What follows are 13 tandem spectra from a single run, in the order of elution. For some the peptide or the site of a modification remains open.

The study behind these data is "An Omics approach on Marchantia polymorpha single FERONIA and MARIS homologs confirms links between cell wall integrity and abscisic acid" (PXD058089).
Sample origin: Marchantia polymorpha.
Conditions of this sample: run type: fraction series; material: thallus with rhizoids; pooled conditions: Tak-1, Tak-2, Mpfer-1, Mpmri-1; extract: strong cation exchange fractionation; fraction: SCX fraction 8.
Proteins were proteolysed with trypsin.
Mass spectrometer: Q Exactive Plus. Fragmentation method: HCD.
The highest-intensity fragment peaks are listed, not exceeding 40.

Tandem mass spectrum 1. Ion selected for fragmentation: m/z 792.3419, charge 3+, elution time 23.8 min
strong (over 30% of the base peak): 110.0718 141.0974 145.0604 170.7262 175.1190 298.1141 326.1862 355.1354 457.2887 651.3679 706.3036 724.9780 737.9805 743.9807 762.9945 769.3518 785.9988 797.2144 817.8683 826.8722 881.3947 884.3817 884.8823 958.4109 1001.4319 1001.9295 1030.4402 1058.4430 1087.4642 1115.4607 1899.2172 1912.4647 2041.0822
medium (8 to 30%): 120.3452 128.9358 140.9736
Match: SGGGGGSFDDDRGNVDDDGHPGKR via the M+1 peak, probability 0.90
Modified residues: none | Intensity explained: 68% | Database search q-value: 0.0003
Matched peaks: y4+ = 457.2887; y18++ isotope = 1001.9295; y22+++ = 743.9807; y6+ = 651.3679; y16++ isotope = 884.8823; y20++ = 1058.4430; prec-H2O+++ = 785.9988; b2+ = 145.0604; y1+ = 175.1190; y23+++ = 762.9945; y22++ = 1115.4607; y18++ = 1001.4319; y14++ = 769.3518; y16++ = 884.3817; y15-H2O++ = 817.8683; immonium H = 110.0718; b6-H2O+ = 355.1354; y15++ = 826.8722; y21+++ = 724.9780; b5-H2O+ = 298.1141; y6++ = 326.1862

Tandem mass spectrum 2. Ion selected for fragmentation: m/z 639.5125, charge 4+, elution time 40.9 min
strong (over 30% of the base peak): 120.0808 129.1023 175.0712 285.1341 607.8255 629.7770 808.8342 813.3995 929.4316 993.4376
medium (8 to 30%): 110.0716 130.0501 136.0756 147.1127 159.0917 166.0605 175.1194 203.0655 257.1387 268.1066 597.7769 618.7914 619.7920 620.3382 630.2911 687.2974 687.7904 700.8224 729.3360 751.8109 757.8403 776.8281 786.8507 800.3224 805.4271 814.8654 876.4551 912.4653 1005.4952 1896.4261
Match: DSGGSWNSFNEDSGGGHDNSRPM(ox)K via the M+1 peak, probability 0.75; or DSGGSWNSFNEDSGGGH(ox)DNSRPMK via the M+1 peak, probability 0.10; or none of these, probability 0.15
Localization is not certain.
Matched peaks for the first candidate: immonium F = 120.0808; y12++ = 629.7770; y1-H2O+ = 129.1023; a2+ = 175.0712; y15++ = 808.8342; immonium W = 159.0917; y15-NH3++ = 800.3224; y1+ = 147.1127; y13++ = 687.2974; b2+ = 203.0655; immonium H = 110.0716; y14++ = 751.8109; y12-CH4SO++ = 597.7769

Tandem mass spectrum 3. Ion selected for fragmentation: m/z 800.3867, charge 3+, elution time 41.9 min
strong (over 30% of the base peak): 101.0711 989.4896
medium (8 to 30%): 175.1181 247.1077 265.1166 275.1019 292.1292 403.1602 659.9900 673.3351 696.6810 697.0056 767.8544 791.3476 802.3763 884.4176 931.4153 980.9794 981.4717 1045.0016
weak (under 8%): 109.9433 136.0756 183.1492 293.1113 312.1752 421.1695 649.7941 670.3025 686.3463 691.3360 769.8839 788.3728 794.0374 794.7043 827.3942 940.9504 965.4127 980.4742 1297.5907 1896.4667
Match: EYQPLNDKLTQHEEQQNQR via the M+1 peak, probability 0.99
Modified residues: none | Intensity explained: 66% | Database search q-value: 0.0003
Matched peaks: y16++ = 989.4896; immonium Q = 101.0711; a2+ = 265.1166; y16+++ = 659.9900; b3-H2O+ = 403.1602; y14++ = 884.4176; b2-H2O+ = 275.1019; y1+ = 175.1181; y6+ = 802.3763; y7+ = 931.4153; y16-NH3++ = 980.9794; internal YQ = 292.1292; y17-NH3++ = 1045.0016; y5+ = 673.3351; y16-H2O++ = 980.4742; y13++ = 827.3942; prec-H2O+++ = 794.0374; y12++ = 769.8839; y15++ = 940.9504; b2+ = 293.1113; y10+ = 1297.5907; b3+ = 421.1695; immonium Y = 136.0756

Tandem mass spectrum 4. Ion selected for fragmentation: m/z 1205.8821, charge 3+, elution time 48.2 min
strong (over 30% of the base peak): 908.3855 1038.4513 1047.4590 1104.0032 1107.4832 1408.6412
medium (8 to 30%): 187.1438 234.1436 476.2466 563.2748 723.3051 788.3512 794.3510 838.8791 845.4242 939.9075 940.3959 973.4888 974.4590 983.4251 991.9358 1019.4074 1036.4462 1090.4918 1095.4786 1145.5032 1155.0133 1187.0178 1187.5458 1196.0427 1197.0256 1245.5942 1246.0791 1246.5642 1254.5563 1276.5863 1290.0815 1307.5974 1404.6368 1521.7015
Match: TIQHEHVQTSDGAGNTSDSQITTVAQNAC(cam)SNQSK via the M+1 peak, probability 0.99
Modified residues: carbamidomethylation on C29 | Intensity explained: 83% | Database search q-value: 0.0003
Matched peaks: y10+ = 1107.4832; y13+ = 1408.6412; b20++ = 1047.4590; b21++ = 1104.0032; y8+ = 908.3855; b20-H2O++ = 1038.4513; y9+ = 1036.4462; b24-NH3++ = 1246.0791; y6+ = 723.3051; y12+ = 1307.5974; b18++ = 939.9075; b23-H2O++ = 1196.0427; y7+ = 794.3510; b11+ = 1276.5863; b7+ = 845.4242; b24-H2O++ = 1245.5942; b8+ = 973.4888; b19++ = 983.4251; y5+ = 563.2748; b22-H2O++ = 1145.5032; b13+ = 1404.6368; b25++ = 1290.0815; y9-NH3+ = 1019.4074; b21-NH3++ = 1095.4786; b15++ = 788.3512; y2+ = 234.1436; y4+ = 476.2466; b16++ = 838.8791; a2+ = 187.1438

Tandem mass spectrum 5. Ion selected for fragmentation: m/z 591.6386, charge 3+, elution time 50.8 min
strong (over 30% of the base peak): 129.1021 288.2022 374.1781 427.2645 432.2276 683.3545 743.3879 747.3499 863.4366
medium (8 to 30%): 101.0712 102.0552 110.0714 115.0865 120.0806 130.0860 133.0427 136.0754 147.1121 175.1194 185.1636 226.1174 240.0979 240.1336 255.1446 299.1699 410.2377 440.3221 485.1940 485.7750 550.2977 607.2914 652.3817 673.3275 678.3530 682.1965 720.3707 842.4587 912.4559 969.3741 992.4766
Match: KQGIPQQEGQQFDIR via the M+1 peak, probability 0.90
Modified residues: none | Intensity explained: 38% | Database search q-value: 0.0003
Matched peaks: y2+ = 288.2022; b4+ = 427.2645; y7++ = 432.2276; y7+ = 863.4366; y1+ = 175.1194; b2-H2O++ = 120.0806; immonium Q = 101.0712; y4+ = 550.2977; b4-NH3+ = 410.2377; y8+ = 992.4766; immonium E = 102.0552; y5+ = 678.3530; internal QGI = 299.1699; b6+ = 652.3817; b2-NH3+ = 240.1336; y11++ = 673.3275

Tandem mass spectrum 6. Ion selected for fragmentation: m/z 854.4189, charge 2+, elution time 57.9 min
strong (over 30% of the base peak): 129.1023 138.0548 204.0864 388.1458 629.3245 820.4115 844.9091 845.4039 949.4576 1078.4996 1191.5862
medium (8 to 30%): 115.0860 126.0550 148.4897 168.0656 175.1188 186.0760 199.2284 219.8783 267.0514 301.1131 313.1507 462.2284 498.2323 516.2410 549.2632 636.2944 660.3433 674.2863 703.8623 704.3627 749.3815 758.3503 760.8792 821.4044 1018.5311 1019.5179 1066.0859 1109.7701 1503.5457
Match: GENSKLEEALSSASER via the M+1 peak, probability 0.99
Modified residues: none | Intensity explained: 65% | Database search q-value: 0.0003
Matched peaks: y11+ = 1191.5862; y10+ = 1078.4996; y8+ = 820.4115; prec-NH3++ = 845.4039; b6+ = 629.3245; y9+ = 949.4576; b4+ = 388.1458; prec-H2O++ = 844.9091; y7+ = 749.3815; y13++ isotope = 704.3627; y6+ = 636.2944; y1+ = 175.1188; y14++ = 760.8792; y13++ = 703.8623; b3+ = 301.1131; b5+ = 516.2410; b5-H2O+ = 498.2323; y5+ = 549.2632; y12++ = 660.3433; b15-NH3++ = 758.3503; y4+ = 462.2284

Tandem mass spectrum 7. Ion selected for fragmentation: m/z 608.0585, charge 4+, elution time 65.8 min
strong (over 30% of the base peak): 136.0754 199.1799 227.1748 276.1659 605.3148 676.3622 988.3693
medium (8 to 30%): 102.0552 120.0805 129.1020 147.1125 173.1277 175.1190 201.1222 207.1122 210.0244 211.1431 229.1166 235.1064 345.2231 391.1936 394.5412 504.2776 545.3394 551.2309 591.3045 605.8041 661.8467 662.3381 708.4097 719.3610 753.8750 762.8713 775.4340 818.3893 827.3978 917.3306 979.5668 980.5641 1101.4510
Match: KQDKPNC(cam)QPILDSEVATLDTR via the M+1 peak, probability 0.99
Modified residues: carbamidomethylation on C7 | Intensity explained: 34% | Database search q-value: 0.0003
Matched peaks: y2+ = 276.1659; y6+ = 676.3622; b14++ = 827.3978; immonium E = 102.0552; y1+ = 175.1190; b12++ = 719.3610; b2-H2O++ = 120.0805; y7+ = 775.4340; y3+ = 391.1936; y4+ = 504.2776; b13-H2O++ = 753.8750; b14-H2O++ = 818.3893; b11++ = 661.8467; b13++ = 762.8713

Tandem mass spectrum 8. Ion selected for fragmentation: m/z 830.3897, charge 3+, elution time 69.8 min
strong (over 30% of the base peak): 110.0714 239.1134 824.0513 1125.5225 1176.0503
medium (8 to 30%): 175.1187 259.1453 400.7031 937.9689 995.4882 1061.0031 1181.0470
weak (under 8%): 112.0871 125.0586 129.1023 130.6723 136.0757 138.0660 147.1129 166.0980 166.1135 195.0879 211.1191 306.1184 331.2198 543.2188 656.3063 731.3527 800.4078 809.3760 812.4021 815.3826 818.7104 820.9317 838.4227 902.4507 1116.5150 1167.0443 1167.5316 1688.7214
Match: HTEMDAQTIAQLGYEGPEGERR via the M+1 peak, probability 0.99
Modified residues: none | Intensity explained: 85% | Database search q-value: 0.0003
Matched peaks: prec-H2O+++ = 824.0513; immonium H = 110.0714; y21++ = 1176.0503; y20++ = 1125.5225; b2+ = 239.1134; y17++ = 937.9689; y19++ = 1061.0031; y1+ = 175.1187; y7++ = 400.7031; y18++ = 995.4882; y4++ = 259.1453; y2+ = 331.2198; y16++ = 902.4507; y20-H2O++ = 1116.5150; y21-H2O++ = 1167.0443; y2++ = 166.1135; a2+ = 211.1191; y15++ = 838.4227; y21-NH3++ = 1167.5316; immonium Y = 136.0757; y13++ = 731.3527; immonium R-NH3 = 112.0871

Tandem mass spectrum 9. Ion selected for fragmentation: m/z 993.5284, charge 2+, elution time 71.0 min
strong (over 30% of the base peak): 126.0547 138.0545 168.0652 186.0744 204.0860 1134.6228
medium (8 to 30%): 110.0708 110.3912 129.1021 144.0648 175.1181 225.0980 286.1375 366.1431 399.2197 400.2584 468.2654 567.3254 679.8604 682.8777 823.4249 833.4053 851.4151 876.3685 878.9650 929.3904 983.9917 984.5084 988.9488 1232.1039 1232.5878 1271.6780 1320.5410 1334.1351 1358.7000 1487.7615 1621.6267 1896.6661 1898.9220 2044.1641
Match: LDGLVESHPIEVEVGHVR via the M+1 peak, probability 0.99
Modified residues: none | Intensity explained: 37% | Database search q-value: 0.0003
Matched peaks: y10+ = 1134.6228; b8+ = 851.4151; y1+ = 175.1181; y12+ = 1358.7000; y11+ = 1271.6780; b3+ = 286.1375; y16++ = 878.9650; a8+ = 823.4249; y5+ = 567.3254; b8-H2O+ = 833.4053; y12++ = 679.8604; b4+ = 399.2197; y13+ = 1487.7615; prec-NH3++ = 984.5084; immonium H = 110.0708; y4+ = 468.2654

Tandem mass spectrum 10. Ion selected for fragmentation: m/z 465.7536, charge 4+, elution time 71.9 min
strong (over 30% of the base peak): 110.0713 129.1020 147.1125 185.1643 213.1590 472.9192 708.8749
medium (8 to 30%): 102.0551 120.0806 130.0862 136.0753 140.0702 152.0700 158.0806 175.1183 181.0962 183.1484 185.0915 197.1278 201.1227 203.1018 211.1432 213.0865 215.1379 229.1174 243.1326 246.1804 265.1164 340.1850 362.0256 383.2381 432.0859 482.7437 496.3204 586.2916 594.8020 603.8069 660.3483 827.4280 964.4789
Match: LVETPLELHTDDIHVK via the M+1 peak, probability 0.99
Modified residues: none | Intensity explained: 70% | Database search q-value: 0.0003
Matched peaks: a2+ = 185.1643; immonium H = 110.0713; y1-H2O+ = 129.1020; b2+ = 213.1590; y1+ = 147.1125; y12++ = 708.8749; y12+++ = 472.9192; internal PL-CO = 183.1484; internal LE-CO = 215.1379; immonium E = 102.0551; y11++ = 660.3483; internal VE-CO = 201.1227; y2+ = 246.1804; y1-NH3+ = 130.0862; internal PL = 211.1432; y10++ = 603.8069; y7+ = 827.4280; y8++ = 482.7437; y10-H2O++ = 594.8020; internal VE = 229.1174; internal PLE = 340.1850; internal LE = 243.1326; y4+ = 496.3204; y8+ = 964.4789; y3+ = 383.2381

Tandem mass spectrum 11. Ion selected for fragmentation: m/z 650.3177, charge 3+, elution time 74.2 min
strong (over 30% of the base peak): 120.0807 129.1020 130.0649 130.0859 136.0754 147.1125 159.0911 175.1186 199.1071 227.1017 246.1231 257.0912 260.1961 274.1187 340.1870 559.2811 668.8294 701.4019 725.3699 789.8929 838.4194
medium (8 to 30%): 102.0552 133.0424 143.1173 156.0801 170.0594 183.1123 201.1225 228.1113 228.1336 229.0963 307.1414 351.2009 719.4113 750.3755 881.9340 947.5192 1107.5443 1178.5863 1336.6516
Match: WSPELSAAC(cam)EVW(ox)KEIK, probability 0.75; or none of these, probability 0.25
Matched peaks: internal PE = 227.1017; immonium W = 159.0911; y1-H2O+ = 129.1020; y14+++ = 559.2811; y14++ = 838.4194; y1+ = 147.1125; y12++ = 725.3699; b2+ = 274.1187; internal PE-CO = 199.1071; y5-H2O+ = 701.4019; y2+ = 260.1961; y11++ = 668.8294; a2+ = 246.1231; y1-NH3+ = 130.0859; y13++ = 789.8929; internal PEL = 340.1870; y11+ = 1336.6516; y8+ = 1107.5443; immonium E = 102.0552; internal LS = 201.1225; y5-H2O++ = 351.2009; y5+ = 719.4113; y9+ = 1178.5863; immonium C(cam) = 133.0424; y7+ = 947.5192; internal LS-H2O = 183.1123; y15++ = 881.9340

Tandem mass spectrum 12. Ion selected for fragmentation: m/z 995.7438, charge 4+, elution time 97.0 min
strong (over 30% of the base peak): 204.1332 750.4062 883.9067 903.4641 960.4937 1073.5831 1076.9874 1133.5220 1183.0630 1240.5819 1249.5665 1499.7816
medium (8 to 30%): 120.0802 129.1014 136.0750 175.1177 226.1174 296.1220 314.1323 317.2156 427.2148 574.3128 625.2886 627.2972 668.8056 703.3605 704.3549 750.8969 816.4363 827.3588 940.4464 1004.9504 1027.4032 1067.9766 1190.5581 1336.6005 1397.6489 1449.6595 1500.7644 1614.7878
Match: AHM(ox)EPDASTAPDKTNALIESGIVDPSELLGSLEEQIGK via the M+1 peak, probability 0.80; or AH(ox)MEPDASTAPDKTNALIESGIVDPSELLGSLEEQIGK via the M+1 peak, probability 0.05; or none of these, probability 0.15
Localization is not certain.
Matched peaks for the first candidate: y9+ = 960.4937; b24++ = 1240.5819; b21++ = 1076.9874; b17++ = 883.9067; y2+ = 204.1332; b23++ = 1183.0630; b22++ = 1133.5220; y14+ = 1499.7816; y10+ = 1073.5831; y14++ = 750.4062; y8+ = 903.4641; b10+ = 1027.4032; b18++ = 940.4464; b16++ = 827.3588; y6+ = 703.3605; b19++ = 1004.9504; y15+ = 1614.7878; internal PSE-H2O = 296.1220; y1-H2O+ = 129.1014; y3+ = 317.2156; b18+++ = 627.2972; b21-H2O++ = 1067.9766; y7+ = 816.4363; internal PSE = 314.1323; internal PSEL = 427.2148; y5+ = 574.3128

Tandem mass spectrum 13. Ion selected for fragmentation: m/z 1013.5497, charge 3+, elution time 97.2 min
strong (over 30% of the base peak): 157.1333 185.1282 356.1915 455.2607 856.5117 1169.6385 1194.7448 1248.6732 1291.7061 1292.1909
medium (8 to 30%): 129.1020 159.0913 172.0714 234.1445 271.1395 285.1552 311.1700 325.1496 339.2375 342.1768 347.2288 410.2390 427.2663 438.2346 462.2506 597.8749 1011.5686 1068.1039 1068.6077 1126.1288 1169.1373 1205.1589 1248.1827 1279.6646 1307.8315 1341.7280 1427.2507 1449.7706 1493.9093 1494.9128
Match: ALGNVSSASDIADDNIWLPLKPALLDLSK via the M+2 peak, probability 0.95
Modified residues: none | Intensity explained: 67% | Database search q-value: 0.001
Matched peaks: y11+ = 1194.7448; y8+ = 856.5117; b5+ = 455.2607; y21++ isotope = 1169.6385; b4+ = 356.1915; b2+ = 185.1282; a2+ = 157.1333; a5+ = 427.2663; b5-NH3+ = 438.2346; internal GN = 172.0714; y13+ isotope = 1494.9128; immonium W = 159.0913; y19++ isotope = 1068.6077; y13+ = 1493.9093; y23++ = 1248.1827; y12+ = 1307.8315; y21++ = 1169.1373; internal GNV = 271.1395; y11++ = 597.8749; y3+ = 347.2288; y18++ = 1011.5686; y1-H2O+ = 129.1020; y2+ = 234.1445; internal LGN = 285.1552; y4+ = 462.2506; y19++ = 1068.1039; internal PLK = 339.2375